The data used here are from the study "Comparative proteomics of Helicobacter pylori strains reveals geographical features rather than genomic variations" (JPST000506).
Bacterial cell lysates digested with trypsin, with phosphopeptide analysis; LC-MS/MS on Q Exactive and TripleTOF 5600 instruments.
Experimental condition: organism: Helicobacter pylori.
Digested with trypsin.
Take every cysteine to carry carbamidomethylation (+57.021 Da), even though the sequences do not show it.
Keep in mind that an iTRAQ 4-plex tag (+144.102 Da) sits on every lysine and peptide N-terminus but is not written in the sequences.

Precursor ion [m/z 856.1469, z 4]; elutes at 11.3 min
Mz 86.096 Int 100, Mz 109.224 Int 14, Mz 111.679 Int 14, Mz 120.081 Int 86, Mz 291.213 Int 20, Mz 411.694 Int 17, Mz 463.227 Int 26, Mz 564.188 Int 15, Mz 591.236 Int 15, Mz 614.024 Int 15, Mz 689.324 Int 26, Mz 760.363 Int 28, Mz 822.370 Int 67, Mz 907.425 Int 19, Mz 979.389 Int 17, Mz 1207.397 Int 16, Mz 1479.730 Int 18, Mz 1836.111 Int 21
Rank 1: SNTGGQAFPQCVFDHWQILPGDPFDNSSR
Match probability: 60%
Lower-ranked matches: none
Interpreted peaks: imm. L/I = 86.10; imm. F = 120.08; y7 = 822.37; b7 = 760.36; y4 = 463.23; b6 = 689.32; b8 = 907.43; y7²⁺ = 411.69